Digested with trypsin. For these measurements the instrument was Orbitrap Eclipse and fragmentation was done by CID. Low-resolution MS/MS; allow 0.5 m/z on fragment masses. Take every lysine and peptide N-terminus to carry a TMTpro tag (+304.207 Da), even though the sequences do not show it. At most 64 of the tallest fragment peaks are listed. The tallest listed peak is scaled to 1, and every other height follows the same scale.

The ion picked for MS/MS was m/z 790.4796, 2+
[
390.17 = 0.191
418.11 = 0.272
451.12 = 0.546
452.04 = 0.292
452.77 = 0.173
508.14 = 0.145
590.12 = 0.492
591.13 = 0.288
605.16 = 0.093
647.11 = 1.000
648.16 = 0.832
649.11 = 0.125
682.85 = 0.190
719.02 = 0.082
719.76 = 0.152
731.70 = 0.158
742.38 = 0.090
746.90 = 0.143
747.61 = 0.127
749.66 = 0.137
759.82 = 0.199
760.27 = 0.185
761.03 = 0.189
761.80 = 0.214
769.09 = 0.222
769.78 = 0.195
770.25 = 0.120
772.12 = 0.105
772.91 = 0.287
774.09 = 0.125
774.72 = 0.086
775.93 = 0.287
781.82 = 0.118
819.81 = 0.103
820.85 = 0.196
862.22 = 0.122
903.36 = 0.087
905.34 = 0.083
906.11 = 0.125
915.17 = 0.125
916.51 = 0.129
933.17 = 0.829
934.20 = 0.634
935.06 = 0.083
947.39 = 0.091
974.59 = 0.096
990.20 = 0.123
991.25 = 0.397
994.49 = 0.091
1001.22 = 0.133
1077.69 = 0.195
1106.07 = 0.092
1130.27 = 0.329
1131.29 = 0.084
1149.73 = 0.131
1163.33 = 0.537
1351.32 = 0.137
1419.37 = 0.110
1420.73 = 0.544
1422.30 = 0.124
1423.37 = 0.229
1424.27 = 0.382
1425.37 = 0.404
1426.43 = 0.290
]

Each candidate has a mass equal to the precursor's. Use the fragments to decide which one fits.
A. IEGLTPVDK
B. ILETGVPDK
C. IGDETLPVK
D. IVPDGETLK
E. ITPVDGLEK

Option: C; peptide: IGDETLPVK. Matched fragment ions of the b and y series: 3 for A, 4 for B, 10 for C, 3 for D and 2 for E.

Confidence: 0.99
Explained peaks:
| m/z | ion |
|---|---|
| 390.17 | a1 |
| 418.11 | b1 |
| 451.12 | y1 |
| 590.12 | b3 |
| 647.11 | y3 |
| 719.02 | b4 |
| 760.27 | y4 |
| 933.17 | b6 |
| 934.20 | b6 isotope |